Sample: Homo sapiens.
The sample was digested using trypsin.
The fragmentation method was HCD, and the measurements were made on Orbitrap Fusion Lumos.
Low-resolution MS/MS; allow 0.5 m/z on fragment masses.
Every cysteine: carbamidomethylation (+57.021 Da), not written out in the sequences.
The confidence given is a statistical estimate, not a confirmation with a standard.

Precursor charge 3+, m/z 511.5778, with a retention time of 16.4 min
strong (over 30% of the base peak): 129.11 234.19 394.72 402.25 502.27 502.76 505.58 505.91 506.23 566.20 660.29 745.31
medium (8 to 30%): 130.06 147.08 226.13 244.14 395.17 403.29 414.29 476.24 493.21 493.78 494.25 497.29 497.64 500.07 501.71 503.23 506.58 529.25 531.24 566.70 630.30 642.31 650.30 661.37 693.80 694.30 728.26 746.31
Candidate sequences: {"[Carbamyl]-AREETDKEEPASK": "possible"}
Precursor neutral mass: 1531.712 Da
Peak identities: 129.11 (y1-H2O), 147.08 (y1), 234.19 (y2), 394.72 (y7²⁺), 402.25 (y4), 403.29 (y4 iso1), 501.71 (b8²⁺), 502.76 (y9²⁺), 505.91 (precursor-H2O³⁺), 529.25 (b4), 531.24 (y5), 566.20 (b9²⁺), 630.30 (b5), 650.30 (b11²⁺), 660.29 (y6), 661.37 (y6 iso1), 694.30 (b12²⁺), 745.31 (b6), 746.31 (b6 iso1)